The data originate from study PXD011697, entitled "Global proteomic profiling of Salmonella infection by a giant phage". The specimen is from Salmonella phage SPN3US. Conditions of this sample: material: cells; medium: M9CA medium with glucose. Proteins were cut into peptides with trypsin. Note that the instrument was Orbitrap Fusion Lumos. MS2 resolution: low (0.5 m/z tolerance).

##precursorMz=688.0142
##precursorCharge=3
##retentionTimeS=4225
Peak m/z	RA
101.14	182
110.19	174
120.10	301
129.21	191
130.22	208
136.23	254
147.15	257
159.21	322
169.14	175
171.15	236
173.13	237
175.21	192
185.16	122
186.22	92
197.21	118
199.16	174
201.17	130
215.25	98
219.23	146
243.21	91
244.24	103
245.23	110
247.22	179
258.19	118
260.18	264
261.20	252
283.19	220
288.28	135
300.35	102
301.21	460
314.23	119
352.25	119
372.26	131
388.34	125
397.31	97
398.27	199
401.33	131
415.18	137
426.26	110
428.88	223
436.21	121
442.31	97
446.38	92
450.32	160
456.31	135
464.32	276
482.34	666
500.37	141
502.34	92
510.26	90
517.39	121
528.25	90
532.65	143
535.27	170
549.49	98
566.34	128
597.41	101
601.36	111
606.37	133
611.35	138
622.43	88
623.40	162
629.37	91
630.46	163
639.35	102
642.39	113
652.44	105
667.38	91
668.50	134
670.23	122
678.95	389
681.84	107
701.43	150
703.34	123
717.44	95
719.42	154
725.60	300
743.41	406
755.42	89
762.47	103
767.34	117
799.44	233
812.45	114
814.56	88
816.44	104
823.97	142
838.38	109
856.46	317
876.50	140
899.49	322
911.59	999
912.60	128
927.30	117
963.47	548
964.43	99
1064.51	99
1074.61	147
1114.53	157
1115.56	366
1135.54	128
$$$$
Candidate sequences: {"TPTDTLNLAATPM(+15.99)LAHHIE": 0.98}
Mods: oxidation on M13; Molecular formula: C89H144N24O30S; Monoisotopic mass: 2061.0201 Da; Mass error: +0.3 ppm; Cleavages seen: 13 of 18; Taxon: Salmonella phage; Neutral mass: 2061.021 Da
Interpreted peaks:
482.34	y8++
963.47	y8+
743.41	b7+
856.46	b8+
464.32	b9++
261.20	y2+
171.15	a2+
398.27	y3+
110.19	immonium H
199.16	b2+
535.27	y4+
719.42	y6+
701.43	y6-H2O+
611.35	b6-H2O+
415.18	b4+
606.37	y5+
1135.54	y10+
601.36	a6+ or b17+++
964.43	y8+ iso1
1064.51	y9+
717.44	y13++
629.37	b6+
243.21	y2-H2O+